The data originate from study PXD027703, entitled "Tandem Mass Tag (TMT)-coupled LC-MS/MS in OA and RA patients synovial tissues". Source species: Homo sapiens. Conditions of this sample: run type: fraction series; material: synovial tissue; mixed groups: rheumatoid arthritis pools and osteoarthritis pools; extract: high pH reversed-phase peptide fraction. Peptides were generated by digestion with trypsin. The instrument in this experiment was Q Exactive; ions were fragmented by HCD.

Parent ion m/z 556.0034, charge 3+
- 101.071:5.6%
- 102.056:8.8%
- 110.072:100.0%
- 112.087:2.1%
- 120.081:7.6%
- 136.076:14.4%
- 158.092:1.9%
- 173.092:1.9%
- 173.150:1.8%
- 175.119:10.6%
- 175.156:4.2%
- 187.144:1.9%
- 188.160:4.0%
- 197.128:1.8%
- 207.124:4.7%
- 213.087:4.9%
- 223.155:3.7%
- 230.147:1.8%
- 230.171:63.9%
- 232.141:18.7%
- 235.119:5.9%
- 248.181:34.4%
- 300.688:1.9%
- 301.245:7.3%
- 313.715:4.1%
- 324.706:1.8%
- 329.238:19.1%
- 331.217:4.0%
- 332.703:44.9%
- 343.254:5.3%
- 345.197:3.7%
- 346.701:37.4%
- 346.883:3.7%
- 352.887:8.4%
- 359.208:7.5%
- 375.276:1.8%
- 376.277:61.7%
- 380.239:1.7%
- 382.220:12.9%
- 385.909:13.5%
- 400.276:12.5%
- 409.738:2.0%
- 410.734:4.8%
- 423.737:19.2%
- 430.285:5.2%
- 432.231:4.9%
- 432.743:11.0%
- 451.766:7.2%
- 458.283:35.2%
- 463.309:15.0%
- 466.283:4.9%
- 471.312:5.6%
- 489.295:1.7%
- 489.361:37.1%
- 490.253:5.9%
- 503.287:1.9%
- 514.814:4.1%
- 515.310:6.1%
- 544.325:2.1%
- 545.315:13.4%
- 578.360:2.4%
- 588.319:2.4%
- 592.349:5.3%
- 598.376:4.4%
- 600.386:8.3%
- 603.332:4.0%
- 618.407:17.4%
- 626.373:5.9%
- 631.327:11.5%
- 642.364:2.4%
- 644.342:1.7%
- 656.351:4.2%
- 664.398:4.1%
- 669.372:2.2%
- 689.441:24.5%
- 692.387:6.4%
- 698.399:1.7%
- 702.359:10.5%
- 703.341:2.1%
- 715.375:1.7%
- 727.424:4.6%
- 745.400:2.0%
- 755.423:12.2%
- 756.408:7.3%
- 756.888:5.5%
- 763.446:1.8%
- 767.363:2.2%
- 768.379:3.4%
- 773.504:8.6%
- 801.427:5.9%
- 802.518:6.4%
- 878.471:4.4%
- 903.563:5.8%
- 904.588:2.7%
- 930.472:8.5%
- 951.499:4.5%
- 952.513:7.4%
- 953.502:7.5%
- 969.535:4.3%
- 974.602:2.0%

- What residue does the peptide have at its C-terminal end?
  K, that is, lysine.

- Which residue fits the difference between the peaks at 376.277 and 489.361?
  The spacing of 113.084 matches leucine or isoleucine (L/I), whose residue mass is 113.084.

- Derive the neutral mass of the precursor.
  1664.988 Da, i.e. (m/z − 1.00728) × 3.

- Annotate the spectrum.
  102.056  immonium E
110.072  immonium H
173.092  int AT
207.124  int PH-CO
230.171  intact tag
235.119  int PH
301.245  a1
329.238  b1
346.701  b4++
376.277  y1
382.220  b5++
423.737  b6-H2O++
430.285  a2
432.743  b6++
458.283  b2
489.361  y2
600.386  y3-H2O
618.407  y3
664.398  a4
689.441  y4
692.387  b4
802.518  y5
903.563  y6
974.602  y7

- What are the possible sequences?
  [TMT6plex]-VEPHATIAEIK[TMT6plex]
Assignment confidence: almost certain

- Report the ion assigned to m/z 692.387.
  m/z 692.387 is assigned as b4, that is, the first 4 residues (VEPH), charge 1+.